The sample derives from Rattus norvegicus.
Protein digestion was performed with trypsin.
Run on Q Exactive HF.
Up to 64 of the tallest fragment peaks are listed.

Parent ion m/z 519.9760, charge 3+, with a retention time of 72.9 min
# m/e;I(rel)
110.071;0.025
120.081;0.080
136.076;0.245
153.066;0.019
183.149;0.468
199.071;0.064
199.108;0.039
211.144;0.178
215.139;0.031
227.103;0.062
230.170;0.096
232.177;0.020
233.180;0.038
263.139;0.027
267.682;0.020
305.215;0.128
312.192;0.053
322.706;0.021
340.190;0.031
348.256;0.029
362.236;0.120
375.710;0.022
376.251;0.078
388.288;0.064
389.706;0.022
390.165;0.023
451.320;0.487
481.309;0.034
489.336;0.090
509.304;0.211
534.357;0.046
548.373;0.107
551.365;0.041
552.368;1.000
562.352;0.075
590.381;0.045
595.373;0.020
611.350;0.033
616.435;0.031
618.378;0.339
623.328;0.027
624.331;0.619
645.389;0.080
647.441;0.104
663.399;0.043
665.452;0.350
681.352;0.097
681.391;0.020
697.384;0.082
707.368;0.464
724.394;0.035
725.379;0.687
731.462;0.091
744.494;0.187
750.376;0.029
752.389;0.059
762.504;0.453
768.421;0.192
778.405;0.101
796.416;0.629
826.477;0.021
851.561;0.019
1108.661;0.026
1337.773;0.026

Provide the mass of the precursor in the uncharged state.
The neutral mass is 1556.906 Da, from (m/z − 1.00728) × 3.

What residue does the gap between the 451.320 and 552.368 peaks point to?
Gap 101.048: threonine (T), residue mass 101.048.

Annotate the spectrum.
m/z 451.320: y1 +K(tmtpro)
m/z 552.368: y2 +T
m/z 665.452: y3 +L
m/z 762.504: y4 +P
m/z 362.236: b1 +(tmtpro)-G
m/z 509.304: b2 +F
m/z 624.331: b3 +D
m/z 725.379: b4 +T
m/z 796.416: b5 +A
m/z 534.357: y2-H2O
m/z 267.682: y2-H2O++
m/z 647.441: y3-H2O
m/z 744.494: y4-H2O
m/z 707.368: b4-H2O
m/z 778.405: b5-H2O
m/z 481.309: a2
m/z 697.384: a4
m/z 768.421: a5
m/z 183.149: int(PL-CO)
m/z 211.144: int(PL)
m/z 215.139: int(LT)
m/z 312.192: int(PLT)
m/z 120.081: Imm-F
m/z 305.215: whole tag

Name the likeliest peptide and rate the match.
{"(tmtpro)-GFDTAPLTK(tmtpro)": "99%"}

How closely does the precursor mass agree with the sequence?
We calculate m/z 519.9759, so the error is +0.1 ppm.

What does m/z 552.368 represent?
What appears at m/z 552.368 is y2, namely the last 2 residues (TK), charge 1+.

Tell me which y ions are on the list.
y1, y2, y3 and y4.